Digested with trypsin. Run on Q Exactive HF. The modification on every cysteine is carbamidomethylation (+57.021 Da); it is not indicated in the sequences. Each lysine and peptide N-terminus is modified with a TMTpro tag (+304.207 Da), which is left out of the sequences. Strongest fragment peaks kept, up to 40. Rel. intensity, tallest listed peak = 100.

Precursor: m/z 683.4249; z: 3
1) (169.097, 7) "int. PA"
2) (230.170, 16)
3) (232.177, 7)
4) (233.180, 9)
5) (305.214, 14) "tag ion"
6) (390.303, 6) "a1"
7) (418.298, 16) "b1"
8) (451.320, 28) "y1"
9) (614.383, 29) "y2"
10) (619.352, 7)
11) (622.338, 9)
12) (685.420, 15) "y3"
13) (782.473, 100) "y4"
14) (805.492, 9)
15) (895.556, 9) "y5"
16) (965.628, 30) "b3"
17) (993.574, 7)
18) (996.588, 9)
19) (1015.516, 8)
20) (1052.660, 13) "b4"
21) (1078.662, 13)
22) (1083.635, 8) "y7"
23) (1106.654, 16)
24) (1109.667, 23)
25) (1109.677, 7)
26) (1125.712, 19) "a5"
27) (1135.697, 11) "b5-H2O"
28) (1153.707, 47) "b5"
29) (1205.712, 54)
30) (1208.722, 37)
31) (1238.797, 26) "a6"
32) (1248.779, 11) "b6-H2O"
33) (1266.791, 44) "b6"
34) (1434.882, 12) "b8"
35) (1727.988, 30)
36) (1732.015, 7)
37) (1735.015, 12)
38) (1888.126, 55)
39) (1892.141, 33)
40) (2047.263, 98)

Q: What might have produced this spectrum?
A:
* IKDSTLPAYK, 99%

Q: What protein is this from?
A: Large ribosomal subunit protein uL3m (Mrpl3, P18665), residues 298 to 307.

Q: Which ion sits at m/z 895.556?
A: Identity of m/z 895.556: y5 - the last 5 residues (LPAYK), charge 1+.